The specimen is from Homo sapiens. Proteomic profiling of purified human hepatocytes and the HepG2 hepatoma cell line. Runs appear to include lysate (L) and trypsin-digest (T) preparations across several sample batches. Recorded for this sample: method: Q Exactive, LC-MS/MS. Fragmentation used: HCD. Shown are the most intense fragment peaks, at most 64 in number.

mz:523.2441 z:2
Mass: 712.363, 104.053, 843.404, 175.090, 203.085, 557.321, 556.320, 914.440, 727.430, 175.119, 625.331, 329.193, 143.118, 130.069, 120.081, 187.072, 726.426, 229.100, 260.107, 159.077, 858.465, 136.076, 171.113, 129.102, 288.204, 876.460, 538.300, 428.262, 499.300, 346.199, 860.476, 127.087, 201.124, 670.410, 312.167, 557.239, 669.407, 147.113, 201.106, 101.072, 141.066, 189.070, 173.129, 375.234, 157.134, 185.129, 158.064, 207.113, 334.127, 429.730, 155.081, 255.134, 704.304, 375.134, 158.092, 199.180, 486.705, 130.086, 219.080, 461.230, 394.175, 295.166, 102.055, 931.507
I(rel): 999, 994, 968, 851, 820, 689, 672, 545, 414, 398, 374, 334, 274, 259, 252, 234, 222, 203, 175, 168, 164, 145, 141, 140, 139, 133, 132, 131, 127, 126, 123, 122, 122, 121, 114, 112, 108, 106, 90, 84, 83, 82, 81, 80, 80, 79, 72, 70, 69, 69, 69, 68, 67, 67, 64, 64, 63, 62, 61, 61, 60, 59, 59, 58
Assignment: MAMSSYSLR (99%)
PTMs: none | Calculated mass: 1044.4732 Da | Precursor mass error: +0.4 ppm | Share of listed intensity explained: 49% | Protein: Aldehyde oxidase (AOX1, Q06278) | Position in protein: 981-989 | Precursor neutral mass: 1044.474 Da
Fragment matches:
104.053 → imm M
136.076 → imm Y
158.092 → y1-NH3+
173.129 → internal-SL-CO
175.090 → a2+
175.119 → y1+
201.124 → internal-SL
203.085 → b2+
219.080 → internal-MS
288.204 → y2+
334.127 → b3+
375.234 → y3+
538.300 → y4+
625.331 → y5+
712.363 → y6+
843.404 → y7+
914.440 → y8+